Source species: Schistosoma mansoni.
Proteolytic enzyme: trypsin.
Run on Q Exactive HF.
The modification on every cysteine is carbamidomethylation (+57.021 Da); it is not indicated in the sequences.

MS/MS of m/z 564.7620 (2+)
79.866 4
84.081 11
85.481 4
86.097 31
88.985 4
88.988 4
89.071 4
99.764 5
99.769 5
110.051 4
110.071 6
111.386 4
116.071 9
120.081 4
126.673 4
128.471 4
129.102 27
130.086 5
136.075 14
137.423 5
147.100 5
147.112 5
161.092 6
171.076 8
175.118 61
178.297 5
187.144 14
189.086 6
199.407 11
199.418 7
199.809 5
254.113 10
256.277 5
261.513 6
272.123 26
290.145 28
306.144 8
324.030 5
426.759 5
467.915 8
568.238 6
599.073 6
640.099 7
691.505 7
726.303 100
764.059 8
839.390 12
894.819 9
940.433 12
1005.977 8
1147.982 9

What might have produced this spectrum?
STTISAYDDR
Match probability: 99%

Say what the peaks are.
726.303 (y(6)), 175.118 (y(1)), 86.097 (imm. L/I), 290.145 (y(2)), 272.123 (b(3)-18), 136.075 (imm. Y), 940.433 (y(8)), 171.076 (b(2)-18), 568.238 (y(4)), 161.092 (a(2)), 189.086 (b(2))

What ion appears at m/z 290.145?
m/z 290.145, ion y(2), the last 2 residues (DR), charge 1+.

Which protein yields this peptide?
Kinesin-like protein (A0A3Q0KBJ6), residues 167 to 176.

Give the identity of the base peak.
It is y(6) at m/z 726.303: the last 6 residues (SAYDDR), charge 1+.